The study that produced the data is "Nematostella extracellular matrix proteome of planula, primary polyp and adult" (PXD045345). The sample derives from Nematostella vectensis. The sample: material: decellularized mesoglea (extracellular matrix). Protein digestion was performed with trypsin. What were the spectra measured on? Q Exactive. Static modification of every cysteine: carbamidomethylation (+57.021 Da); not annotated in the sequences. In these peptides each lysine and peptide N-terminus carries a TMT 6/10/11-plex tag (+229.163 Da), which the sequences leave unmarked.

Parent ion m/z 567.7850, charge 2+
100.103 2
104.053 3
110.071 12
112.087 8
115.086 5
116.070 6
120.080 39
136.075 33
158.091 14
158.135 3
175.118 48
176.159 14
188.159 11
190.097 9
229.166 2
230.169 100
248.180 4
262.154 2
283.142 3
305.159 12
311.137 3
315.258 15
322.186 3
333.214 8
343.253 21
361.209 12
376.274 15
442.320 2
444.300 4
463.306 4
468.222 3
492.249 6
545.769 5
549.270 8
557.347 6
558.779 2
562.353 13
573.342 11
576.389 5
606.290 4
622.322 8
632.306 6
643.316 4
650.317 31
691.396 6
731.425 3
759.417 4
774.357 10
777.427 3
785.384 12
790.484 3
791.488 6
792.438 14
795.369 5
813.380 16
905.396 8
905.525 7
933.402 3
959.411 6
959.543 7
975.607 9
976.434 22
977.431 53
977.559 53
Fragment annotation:
* 175.118 = y1
* 322.186 = y2
* 643.316 = y5
* 774.357 = y6
* 361.209 = b1
* 492.249 = b2
* 549.270 = b3
* 650.317 = b4
* 813.380 = b5
* 158.091 = y1-NH3
* 305.159 = y2-NH3
* 468.222 = y3-NH3
* 632.306 = b4-H2O
* 795.369 = b5-H2O
* 333.214 = a1
* 622.322 = a4
* 785.384 = a5
* 558.779 = prec-H2O++
* 104.053 = immonium M
* 112.087 = immonium R-NH3
* 120.080 = immonium F
* 136.075 = immonium Y
* 230.169 = intact tag
Possible peptides:
1) MMGTYFR [0.99]
Modified residues: only the fixed ones
Elemental formula: C48[13C]4H80N11[15N]O12S2
Theoretical neutral mass: 1133.5565 Da
Error: -0.9 ppm
Share of listed intensity explained: 50%
Bonds covered: 6 of 6
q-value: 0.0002
Organism: Nematostella vectensis
Stretches of unproven order: none